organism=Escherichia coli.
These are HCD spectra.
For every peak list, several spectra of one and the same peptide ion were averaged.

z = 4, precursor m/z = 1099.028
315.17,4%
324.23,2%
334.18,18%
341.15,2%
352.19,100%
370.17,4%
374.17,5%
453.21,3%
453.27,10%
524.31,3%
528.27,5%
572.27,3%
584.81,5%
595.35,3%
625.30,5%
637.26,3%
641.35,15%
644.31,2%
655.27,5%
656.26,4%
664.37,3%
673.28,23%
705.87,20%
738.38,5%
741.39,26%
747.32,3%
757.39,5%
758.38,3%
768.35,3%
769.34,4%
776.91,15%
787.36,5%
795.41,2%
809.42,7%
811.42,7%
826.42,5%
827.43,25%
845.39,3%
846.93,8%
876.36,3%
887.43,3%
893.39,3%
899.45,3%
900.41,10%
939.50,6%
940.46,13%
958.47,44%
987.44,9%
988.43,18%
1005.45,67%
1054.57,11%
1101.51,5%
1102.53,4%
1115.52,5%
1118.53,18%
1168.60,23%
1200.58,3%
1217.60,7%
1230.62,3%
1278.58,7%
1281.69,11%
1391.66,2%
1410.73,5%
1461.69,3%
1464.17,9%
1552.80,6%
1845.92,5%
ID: LGEGSGAALAMPIIEAAC(+57.02)AIYN(+0.98)N(+0.98)MGELAASNIVLPGNTTSDLNS (20%); LGEGSGAALAMPIIEAAC(+57.02)AIYNN(+0.98)MGELAASN(+0.98)IVLPGNTTSDLNS (20%); LGEGSGAALAMPIIEAAC(+57.02)AIYN(+0.98)NMGELAASN(+0.98)IVLPGNTTSDLNS (20%)
Peaks accounted for for the first candidate:
- y3-H2O, 315.17
- internal-PII, 324.23
- internal-PGNT, 370.17
- internal-GNTT, 374.17
- internal-PIIE, 453.27
- internal-PIIEA, 524.31
- b7, 572.27
- internal-PIIEAA, 595.35
- b8-H2O, 625.30
- b9-H2O, 738.38
- b10-H2O, 809.42
- b10, 827.43
- b11-H2O, 940.46
- b11, 958.47
- y10-H2O, 987.44
- y10-NH3, 988.43
- y10, 1005.45
- y11-NH3, 1101.51
- y11-NH3 M+1, 1102.53
- y11, 1118.53
- b13, 1168.60
- y12-NH3, 1200.58
- y12, 1217.60
- b14, 1281.69
- b15, 1410.73
- b17, 1552.80